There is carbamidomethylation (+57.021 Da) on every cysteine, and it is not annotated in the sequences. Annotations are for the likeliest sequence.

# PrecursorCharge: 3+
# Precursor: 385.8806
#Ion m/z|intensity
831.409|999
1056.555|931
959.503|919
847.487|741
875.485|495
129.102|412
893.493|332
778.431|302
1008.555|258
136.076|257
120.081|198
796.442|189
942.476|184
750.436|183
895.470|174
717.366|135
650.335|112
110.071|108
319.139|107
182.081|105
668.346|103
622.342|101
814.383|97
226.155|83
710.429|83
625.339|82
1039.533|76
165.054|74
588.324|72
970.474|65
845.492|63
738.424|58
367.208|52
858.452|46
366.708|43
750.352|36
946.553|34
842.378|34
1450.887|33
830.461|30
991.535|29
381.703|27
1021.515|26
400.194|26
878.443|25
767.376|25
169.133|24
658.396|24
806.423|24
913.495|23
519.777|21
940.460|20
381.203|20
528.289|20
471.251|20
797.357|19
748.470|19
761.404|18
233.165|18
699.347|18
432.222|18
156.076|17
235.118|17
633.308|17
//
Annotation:
y1: 182.08
y2: 319.14
y3: 432.22
y4: 588.32
y5: 717.37
y6: 831.41
y7: 959.50
y8: 1056.56
y6-17: 814.38
y7-17: 942.48
y7-18(2+): 471.25
y8-17: 1039.53
y8-18(2+): 519.78
a2: 169.13
internal PK: 226.16
internal NER: 400.19
internal KNER: 528.29
internal PKNER: 625.34
internal PKNERL: 738.42
immonium H: 110.07
immonium Y: 136.08
ID: VPKNERLHY, almost certain, 99%
Modifications: none
Chemical formula: C52H82N16O14
Theoretical neutral mass: 1154.6196 Da
Precursor mass error: +0.3 ppm
Explained intensity: 49%
From protein: RNA cytosine C(5)-methyltransferase NSUN2 (NSUN2, Q08J23)
Observed mass: 1154.620 Da

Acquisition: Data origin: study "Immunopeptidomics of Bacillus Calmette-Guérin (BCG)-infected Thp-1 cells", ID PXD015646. Recorded for this sample: organism: Homo sapiens infected with Mycobacterium bovis BCG; strain: THP-1; material: macrophage-like cells (PMA-differentiated); treatment: infection with BCG-GFP; extract: HLA class I-bound peptides (W6/32 immunoprecipitation); fraction: pooled even HPLC fractions. The peptides under study were measured in the absence of a protease digestion step. The instrument was Orbitrap Fusion Lumos.